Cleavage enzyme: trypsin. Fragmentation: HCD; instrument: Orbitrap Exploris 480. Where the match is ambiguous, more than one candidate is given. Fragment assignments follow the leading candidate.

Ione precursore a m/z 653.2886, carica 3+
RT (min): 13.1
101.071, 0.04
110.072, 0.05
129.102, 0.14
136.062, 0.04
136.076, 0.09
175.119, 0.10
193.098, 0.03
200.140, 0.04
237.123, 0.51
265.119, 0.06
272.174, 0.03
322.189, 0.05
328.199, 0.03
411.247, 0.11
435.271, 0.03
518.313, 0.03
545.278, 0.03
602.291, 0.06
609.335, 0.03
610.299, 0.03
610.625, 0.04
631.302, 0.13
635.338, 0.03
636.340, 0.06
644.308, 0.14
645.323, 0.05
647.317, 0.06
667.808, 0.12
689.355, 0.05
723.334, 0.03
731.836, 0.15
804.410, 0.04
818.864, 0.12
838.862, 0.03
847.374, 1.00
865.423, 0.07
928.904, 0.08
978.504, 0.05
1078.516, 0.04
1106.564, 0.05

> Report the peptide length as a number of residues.
16 residues long.

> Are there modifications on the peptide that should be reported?
Yes, this peptide carries propionamide on C4.

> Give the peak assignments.
* 175.119 = y(1)
* 689.355 = y(6)
* 602.291 = y(10) 2+
* 667.808 = y(11) 2+
* 731.836 = y(12) 2+
* 818.864 = y(13) 2+
* 847.374 = y(14) 2+
* 928.904 = y(15) 2+
* 265.119 = b(2)
* 328.199 = y(3)-NH3
* 723.334 = y(12)-NH3 2+
* 838.862 = y(14)-NH3 2+
* 237.123 = a(2)
* 101.071 = imm(Q)
* 136.076 = imm(Y)

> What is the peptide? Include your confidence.
TYGC[Propionamide]QMNERDSEQVAR
How sure: 0.90